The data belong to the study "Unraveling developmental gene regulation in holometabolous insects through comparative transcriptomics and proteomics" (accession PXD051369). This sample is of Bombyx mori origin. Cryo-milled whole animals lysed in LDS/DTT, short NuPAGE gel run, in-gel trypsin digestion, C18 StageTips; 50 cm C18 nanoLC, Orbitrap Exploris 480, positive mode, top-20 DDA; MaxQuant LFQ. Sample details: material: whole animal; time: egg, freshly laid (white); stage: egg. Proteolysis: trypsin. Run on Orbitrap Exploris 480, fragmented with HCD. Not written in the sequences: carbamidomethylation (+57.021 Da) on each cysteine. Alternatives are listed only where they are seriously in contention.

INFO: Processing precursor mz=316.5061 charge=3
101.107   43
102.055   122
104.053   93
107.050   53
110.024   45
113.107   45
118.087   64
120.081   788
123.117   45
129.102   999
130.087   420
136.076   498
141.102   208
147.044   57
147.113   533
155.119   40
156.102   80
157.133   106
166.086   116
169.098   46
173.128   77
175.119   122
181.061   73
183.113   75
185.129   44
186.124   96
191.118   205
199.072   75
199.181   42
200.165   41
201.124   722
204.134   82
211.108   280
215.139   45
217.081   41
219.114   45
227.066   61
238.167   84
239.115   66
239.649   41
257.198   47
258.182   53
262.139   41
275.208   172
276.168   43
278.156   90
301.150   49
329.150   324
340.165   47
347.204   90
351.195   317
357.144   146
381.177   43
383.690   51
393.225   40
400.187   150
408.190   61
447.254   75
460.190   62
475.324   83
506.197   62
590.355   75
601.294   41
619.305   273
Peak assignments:
y1	147.113
y2	275.208
y4	475.324
y4(2+)	238.167
y5	590.355
y1-H2O	129.102
y1-NH3	130.087
y2-H2O	257.198
y2-NH3	258.182
y6-H2O(2+)	351.195
b2-H2O	211.108
a2	201.124
Imm-K	101.107
Imm-E	102.055
Sequence: DIEDSIKK
Confidence: 0.99
Modified residues: none; Chemical formula: C40H70N10O16; Calculated mass: 946.4971 Da; Mass error: -0.7 ppm; Cleavages seen: 4 of 7; Precursor neutral mass: 946.496 Da; Residues whose order the peaks leave open: D1-E3, S5-I6